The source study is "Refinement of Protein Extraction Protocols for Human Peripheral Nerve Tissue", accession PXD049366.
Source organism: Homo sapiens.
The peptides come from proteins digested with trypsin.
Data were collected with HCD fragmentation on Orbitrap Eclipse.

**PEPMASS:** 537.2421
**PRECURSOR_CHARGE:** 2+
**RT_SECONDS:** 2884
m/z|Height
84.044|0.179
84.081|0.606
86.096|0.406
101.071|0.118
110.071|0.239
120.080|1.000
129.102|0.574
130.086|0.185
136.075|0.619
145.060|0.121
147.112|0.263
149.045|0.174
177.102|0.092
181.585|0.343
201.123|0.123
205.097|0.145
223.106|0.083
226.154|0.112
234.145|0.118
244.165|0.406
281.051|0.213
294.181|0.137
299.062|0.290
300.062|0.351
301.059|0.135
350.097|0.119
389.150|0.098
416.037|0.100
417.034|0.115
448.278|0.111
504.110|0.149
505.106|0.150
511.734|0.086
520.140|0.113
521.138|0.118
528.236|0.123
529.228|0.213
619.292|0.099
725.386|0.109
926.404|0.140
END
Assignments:
y1 +K: 147.11
y5: 619.29
y8 +GSY: 926.40
b2 +FG: 205.10
y1-H2O: 129.10
y1-NH3: 130.09
a2: 177.10
precursor-H2O++: 528.24
E-H2O immonium: 84.04
K-NH3 immonium: 84.08
L/I immonium: 86.10
F immonium: 120.08
Y immonium: 136.08
Interpretation: FGSYLDDEK
How sure: 70%
Also possible: -